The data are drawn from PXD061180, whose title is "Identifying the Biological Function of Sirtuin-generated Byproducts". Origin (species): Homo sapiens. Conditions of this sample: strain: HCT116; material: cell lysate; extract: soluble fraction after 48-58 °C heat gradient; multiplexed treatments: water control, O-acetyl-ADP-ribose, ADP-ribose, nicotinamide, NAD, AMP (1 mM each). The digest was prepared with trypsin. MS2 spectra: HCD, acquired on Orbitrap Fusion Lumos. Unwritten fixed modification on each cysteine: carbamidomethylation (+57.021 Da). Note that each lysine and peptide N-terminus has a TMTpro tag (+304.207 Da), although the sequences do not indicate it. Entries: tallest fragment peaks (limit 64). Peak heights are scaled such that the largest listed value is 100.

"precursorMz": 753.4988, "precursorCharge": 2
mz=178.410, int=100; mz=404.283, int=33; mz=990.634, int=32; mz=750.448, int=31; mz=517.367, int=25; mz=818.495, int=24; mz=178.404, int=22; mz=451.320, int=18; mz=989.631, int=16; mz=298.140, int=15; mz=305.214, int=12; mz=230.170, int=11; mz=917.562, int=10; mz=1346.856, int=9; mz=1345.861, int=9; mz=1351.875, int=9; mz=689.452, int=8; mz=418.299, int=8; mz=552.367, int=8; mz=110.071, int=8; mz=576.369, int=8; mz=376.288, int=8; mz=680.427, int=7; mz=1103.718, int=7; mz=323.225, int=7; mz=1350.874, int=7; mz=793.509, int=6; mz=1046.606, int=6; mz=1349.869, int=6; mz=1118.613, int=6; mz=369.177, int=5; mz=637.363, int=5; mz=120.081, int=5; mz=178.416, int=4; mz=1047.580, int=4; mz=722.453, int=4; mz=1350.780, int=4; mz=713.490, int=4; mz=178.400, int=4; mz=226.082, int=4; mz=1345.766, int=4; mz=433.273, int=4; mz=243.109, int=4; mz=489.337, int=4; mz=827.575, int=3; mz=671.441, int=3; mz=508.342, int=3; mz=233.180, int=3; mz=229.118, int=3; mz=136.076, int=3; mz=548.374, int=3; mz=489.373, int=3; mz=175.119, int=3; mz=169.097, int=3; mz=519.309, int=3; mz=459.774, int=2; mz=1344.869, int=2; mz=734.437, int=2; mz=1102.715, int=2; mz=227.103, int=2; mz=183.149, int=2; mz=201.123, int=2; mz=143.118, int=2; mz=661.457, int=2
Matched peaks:
305.214	intact tag
376.288	a(1)
404.283	b(1)
451.320	y(1)
489.373	a(2)
517.367	b(2)
552.367	y(2)
680.427	y(3)
713.490	b(4)
793.509	y(4)
989.631	y(6)
1102.715	y(7)
Plausible peptides:
* VIPVLQTK - 99%
Error: -0.5 ppm | Protein's organism: Homo sapiens | Stretches of unproven order: P3-V4